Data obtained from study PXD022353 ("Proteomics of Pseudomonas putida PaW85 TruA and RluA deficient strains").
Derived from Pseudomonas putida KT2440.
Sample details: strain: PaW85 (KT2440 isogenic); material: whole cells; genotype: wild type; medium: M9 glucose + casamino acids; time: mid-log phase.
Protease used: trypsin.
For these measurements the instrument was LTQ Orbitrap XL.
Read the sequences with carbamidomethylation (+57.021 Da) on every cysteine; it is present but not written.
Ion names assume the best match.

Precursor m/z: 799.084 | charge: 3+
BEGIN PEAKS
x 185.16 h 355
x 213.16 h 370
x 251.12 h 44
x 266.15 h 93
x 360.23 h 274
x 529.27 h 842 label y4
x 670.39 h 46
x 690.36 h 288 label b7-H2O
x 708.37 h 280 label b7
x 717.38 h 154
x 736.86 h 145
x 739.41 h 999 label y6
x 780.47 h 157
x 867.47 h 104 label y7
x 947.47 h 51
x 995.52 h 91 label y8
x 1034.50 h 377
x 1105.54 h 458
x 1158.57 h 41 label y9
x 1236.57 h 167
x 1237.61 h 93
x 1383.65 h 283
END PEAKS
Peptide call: EHGVATIPVSVFYQQPIPEQR
P(correct): 90%
Monoisotopic mass: 2394.2332 Da
Intensity explained: 46%
Cleavages seen: 6 of 20
Protein match: Methionine/glutamine aminotransferase (PP_0858, Q88PJ2)
Position in protein: 339-359
Species: Pseudomonas putida
Residues whose order the peaks leave open: E1-I7, P8-F12, P16-I17, P18-R21